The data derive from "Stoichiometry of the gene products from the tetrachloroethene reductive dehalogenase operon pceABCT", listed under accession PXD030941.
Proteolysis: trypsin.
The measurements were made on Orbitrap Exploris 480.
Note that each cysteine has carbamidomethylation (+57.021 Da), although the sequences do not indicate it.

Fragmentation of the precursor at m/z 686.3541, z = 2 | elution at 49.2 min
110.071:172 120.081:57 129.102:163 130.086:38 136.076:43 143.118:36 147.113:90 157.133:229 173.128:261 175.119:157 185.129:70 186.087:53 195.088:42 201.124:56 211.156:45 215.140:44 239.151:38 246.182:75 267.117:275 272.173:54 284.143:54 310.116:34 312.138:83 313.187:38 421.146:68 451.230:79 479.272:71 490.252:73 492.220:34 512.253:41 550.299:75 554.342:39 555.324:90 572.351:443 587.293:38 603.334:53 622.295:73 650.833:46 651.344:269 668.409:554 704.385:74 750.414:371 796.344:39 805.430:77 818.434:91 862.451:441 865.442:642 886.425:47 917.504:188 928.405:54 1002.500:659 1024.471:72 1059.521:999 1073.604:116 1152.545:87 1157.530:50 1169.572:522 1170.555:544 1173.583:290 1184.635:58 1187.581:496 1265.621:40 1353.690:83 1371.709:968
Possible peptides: {"AIQGHDVTVFER": "firm, 99%"}
Precursor error: -0.4 ppm
Share of listed intensity explained: 61%
Backbone bonds with an ion: 10 of 11
Precursor neutral mass: 1370.694 Da
Peak assignments:
| m/z | ion |
|---|---|
| 175.119 | y(1) |
| 451.230 | y(3) |
| 550.299 | y(4) |
| 651.344 | y(5) |
| 750.414 | y(6) |
| 865.442 | y(7) |
| 1002.500 | y(8) |
| 1059.521 | y(9) |
| 1187.581 | y(10) |
| 650.833 | y(11) 2+ |
| 185.129 | b(2) |
| 313.187 | b(3) |
| 622.295 | b(6) |
| 1169.572 | y(10)-H2O |
| 1170.555 | y(10)-NH3 |
| 157.133 | a(2) |
| 1371.709 | prec |
| 173.128 | internal VT-CO |
| 186.087 | internal QG |
| 195.088 | internal GH |
| 201.124 | internal VT |
| 310.116 | internal GHD |
| 110.071 | imm H |
| 120.081 | imm F |